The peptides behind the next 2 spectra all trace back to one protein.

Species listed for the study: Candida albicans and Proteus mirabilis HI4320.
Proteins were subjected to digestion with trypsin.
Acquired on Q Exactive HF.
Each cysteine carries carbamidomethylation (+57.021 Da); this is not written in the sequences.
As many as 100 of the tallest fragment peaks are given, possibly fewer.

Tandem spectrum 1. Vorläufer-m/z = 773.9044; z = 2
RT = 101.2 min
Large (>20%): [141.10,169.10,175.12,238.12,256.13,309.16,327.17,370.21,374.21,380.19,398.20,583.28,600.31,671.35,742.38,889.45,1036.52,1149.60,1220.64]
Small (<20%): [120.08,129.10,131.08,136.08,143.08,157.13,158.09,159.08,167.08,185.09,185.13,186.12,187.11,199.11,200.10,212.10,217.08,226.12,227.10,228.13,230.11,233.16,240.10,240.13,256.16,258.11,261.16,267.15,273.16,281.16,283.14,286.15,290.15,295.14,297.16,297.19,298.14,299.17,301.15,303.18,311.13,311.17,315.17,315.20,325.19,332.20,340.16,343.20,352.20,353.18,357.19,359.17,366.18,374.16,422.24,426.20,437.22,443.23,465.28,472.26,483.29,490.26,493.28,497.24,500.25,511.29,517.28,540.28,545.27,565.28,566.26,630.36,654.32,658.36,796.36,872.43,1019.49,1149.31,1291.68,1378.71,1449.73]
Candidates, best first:
1. PASAAIFFAAPEAQR (prob. 0.99)
Fragment ions: 1036.52 -> y9, 398.20 -> b5, 889.45 -> y8, 256.13 -> b3, 169.10 -> b2, 742.38 -> y7, 1149.60 -> y10, 327.17 -> b4, 309.16 -> b4-18, 600.31 -> y5, 141.10 -> a2, 370.21 -> a5, 671.35 -> y6, 238.12 -> b3-18, 175.12 -> y1, 380.19 -> b5-18, 583.28 -> y5-17, 374.21 -> y3, 1220.64 -> y11, 230.11 -> int ASA, 1378.71 -> y13, 511.29 -> b6, 159.08 -> int AS, 299.17 -> a4, 298.14 -> int APE, 483.29 -> a6, 212.10 -> int ASA-18, 426.20 -> int PEAQ, 1291.68 -> y12, 654.32 -> y6-17, 286.15 -> y2-17, 120.08 -> F immonium, 301.15 -> int ASAA, 366.18 -> int FFA, 493.28 -> b6-18, 227.10 -> int PE, 357.19 -> y3-17, 240.13 -> int AAP, 256.16 -> int AAI, 295.14 -> int FF, 200.10 -> int AQ, 343.20 -> int SAAI, 437.22 -> int FFAA, 157.13 -> int AI-28, 1019.49 -> y9-17, 303.18 -> y2, 290.15 -> int FAA, 658.36 -> b7, 228.13 -> a3, 267.15 -> int FF-28, 332.20 -> int AIF, 630.36 -> a7, 131.08 -> int AS-28, 185.13 -> int AI, 233.16 -> int IF-28, 199.11 -> int PE-28, 261.16 -> int IF, 158.09 -> y1-17, 143.08 -> int AA, 872.43 -> y8-17

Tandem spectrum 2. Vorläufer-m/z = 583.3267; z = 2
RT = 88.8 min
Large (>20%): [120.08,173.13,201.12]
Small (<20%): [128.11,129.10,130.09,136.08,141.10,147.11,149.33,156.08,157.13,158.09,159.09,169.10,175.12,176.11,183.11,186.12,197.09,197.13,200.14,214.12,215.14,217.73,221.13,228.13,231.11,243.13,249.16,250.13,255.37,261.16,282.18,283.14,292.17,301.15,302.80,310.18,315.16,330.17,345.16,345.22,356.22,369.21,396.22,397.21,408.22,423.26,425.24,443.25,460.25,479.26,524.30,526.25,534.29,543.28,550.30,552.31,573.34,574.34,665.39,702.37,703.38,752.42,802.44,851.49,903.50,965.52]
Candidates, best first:
1. SLNVSLELYK (prob. 0.99)
Fragment ions: 173.13 -> a2, 201.12 -> b2, 186.12 -> int NV-28, 330.17 -> int SLE, 310.18 -> y2, 752.42 -> y6, 147.11 -> y1, 423.26 -> y3, 214.12 -> int NV, 315.16 -> b3, 129.10 -> y1-18, 136.08 -> Y immonium, 243.13 -> int LE, 443.25 -> int SLEL, 552.31 -> y4, 665.39 -> y5, 130.09 -> y1-17, 283.14 -> int NVS-18, 851.49 -> y7, 965.52 -> y8, 396.22 -> b4-18, 356.22 -> int LEL, 215.14 -> int LE-28, 183.11 -> b2-18, 301.15 -> int NVS, 228.13 -> int LN, 534.29 -> y4-18, 292.17 -> y2-18, 397.21 -> b4-17

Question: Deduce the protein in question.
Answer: Xaa-Pro aminopeptidase (pepP, B4F0P2, Proteus mirabilis).

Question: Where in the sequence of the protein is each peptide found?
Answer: PASAAIFFAAPEAQR (19-33), SLNVSLELYK (294-303).

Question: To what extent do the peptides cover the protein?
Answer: A total of 25 of 436 residues (6%).